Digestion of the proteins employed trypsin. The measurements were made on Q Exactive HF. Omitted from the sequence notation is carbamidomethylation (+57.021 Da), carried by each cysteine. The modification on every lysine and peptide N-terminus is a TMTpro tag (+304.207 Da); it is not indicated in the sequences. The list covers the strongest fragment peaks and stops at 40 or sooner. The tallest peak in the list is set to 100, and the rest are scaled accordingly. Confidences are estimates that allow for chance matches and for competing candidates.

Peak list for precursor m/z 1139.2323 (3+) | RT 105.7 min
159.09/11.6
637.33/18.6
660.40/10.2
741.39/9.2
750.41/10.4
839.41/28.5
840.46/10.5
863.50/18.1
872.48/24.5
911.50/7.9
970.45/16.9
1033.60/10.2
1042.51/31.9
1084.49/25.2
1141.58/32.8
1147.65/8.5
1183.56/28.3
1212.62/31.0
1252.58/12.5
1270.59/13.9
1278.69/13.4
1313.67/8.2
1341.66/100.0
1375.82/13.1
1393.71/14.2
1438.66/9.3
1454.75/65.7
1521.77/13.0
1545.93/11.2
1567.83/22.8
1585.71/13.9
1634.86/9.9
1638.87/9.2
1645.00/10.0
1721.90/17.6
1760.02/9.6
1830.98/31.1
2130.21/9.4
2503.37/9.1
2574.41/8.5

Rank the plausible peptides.
  GSSSSEMNVSWEPVLQDMNGILLGYEIR (99%)

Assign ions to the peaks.
ion	m/z
immonium W	159.09
y5	637.33
y6	750.41
b6	839.41
y7	863.50
b7	970.45
y9	1033.60
b8	1084.49
y10	1147.65
b9	1183.56
b10-H2O	1252.58
b10	1270.59
y11	1278.69
y12	1393.71
b11-H2O	1438.66
y13	1521.77
b12	1585.71
y14	1634.86
y16	1830.98

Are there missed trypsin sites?
No site was missed.

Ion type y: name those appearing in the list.
y5, y6, y7, y9, y10, y11, y12, y13, y14 and y16.